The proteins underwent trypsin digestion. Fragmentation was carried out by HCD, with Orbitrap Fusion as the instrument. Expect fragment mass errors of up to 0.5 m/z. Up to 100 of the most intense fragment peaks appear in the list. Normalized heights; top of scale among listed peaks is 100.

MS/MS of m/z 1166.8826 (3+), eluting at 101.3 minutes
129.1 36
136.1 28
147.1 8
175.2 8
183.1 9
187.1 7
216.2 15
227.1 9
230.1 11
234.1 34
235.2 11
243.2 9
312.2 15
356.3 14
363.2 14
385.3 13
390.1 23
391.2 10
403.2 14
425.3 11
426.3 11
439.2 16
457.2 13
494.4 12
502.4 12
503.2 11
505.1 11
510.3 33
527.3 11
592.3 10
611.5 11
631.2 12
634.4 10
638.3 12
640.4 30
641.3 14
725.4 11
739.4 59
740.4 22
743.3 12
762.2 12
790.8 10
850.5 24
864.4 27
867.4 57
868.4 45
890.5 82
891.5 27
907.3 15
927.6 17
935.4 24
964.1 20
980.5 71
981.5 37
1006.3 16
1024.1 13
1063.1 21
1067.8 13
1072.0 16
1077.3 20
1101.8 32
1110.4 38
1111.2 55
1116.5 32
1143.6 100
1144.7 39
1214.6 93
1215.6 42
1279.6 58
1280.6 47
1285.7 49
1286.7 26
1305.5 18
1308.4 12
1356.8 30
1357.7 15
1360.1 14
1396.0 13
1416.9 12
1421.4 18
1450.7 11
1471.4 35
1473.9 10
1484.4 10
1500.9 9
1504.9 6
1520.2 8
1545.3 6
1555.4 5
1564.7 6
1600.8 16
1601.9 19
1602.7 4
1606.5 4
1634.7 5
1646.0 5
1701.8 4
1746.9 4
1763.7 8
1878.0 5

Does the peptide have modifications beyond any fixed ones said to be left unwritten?
Negative.

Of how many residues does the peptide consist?
Residues: 31.

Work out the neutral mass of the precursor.
The calculation (m/z − 1.00728) × 3 returns 3497.626 Da.

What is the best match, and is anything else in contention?
KSPLTICFPEYPGSNTYEDAAAYIQTQFESK
Confidence: near certain, 99%
Next best: n/a

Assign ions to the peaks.
129.1 y1-H2O+, 136.1 Y immonium, 147.1 y1+, 216.2 b2+, 234.1 y2+, 363.2 y3+, 494.4 b9++, 510.3 y4+, 527.3 b5+, 638.3 y5+, 640.4 b6+, 641.3 b6+ 13C, 725.4 b7-H2O+, 739.4 y6+, 740.4 y6+ 13C, 743.3 b7+, 850.5 y7-NH3+, 867.4 y7+, 890.5 b8+, 891.5 b8+ 13C, 980.5 y8+, 981.5 y8+ 13C, 1063.1 b19-H2O++, 1072.0 b19++, 1110.4 y20++, 1116.5 b10+, 1143.6 y9+, 1144.7 y9+ 13C, 1214.6 y10+, 1215.6 y10+ 13C, 1279.6 b11+, 1280.6 b11+ 13C, 1285.7 y11+, 1286.7 y11+ 13C, 1305.5 y23++, 1356.8 y12+, 1357.7 y12+ 13C, 1600.8 y14+, 1601.9 y14+ 13C, 1634.7 b15+, 1746.9 y15-NH3+, 1763.7 y15+

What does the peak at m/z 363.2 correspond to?
m/z 363.2 is identified as y3+, representing the last 3 residues (ESK), charge 1+.

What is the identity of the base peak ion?
m/z 1143.6 is assigned as y9+, that is, the last 9 residues (YIQTQFESK), charge 1+.